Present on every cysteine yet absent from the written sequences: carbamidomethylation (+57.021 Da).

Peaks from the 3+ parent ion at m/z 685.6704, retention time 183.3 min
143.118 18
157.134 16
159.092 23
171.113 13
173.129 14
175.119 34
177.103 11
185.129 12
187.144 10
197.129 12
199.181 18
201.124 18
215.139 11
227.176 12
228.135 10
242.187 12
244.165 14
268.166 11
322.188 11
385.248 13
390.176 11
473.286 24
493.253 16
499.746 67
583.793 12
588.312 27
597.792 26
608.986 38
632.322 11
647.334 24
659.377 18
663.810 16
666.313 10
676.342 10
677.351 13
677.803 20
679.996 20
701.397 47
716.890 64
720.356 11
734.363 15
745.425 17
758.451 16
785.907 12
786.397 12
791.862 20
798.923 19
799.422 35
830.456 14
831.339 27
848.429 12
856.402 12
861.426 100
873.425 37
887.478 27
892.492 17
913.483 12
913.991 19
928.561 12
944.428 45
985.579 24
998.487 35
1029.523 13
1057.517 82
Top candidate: DDISRDEILHCLDQLRG
Probability: 0.99
Modified residues: only the fixed ones | Molecular formula: C84H139N27O31S | Mass error: +2.1 ppm | Share of listed intensity explained: 47% | Cleavages seen: 9 of 16 | Precursor neutral mass: 2053.989 Da | Order not shown by the fragments: I3-D6, Q14-G17
Fragment ions:
ion	m/z
IS-CO internal	173.129
IL-CO internal	199.181
IS internal	201.124
IL internal	227.176
y_4	473.286
y_8^2	499.746
y_5	588.312
b_10^2	597.792
y_15^3	608.986
y_11^2	677.351
b_11^2	677.803
p-NH3^3	679.996
y_6	701.397
b_13^2	791.862
b_7	831.339
y_7	861.426
b_8	944.428
y_8	998.487
a_9	1029.523
b_9	1057.517

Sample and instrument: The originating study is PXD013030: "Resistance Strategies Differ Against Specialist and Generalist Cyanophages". Experimental condition: organism: Synechococcus; treatment: cyanophage infection. The enzyme used for digestion was trypsin. Precursors were fragmented using HCD; instrument: Q Exactive.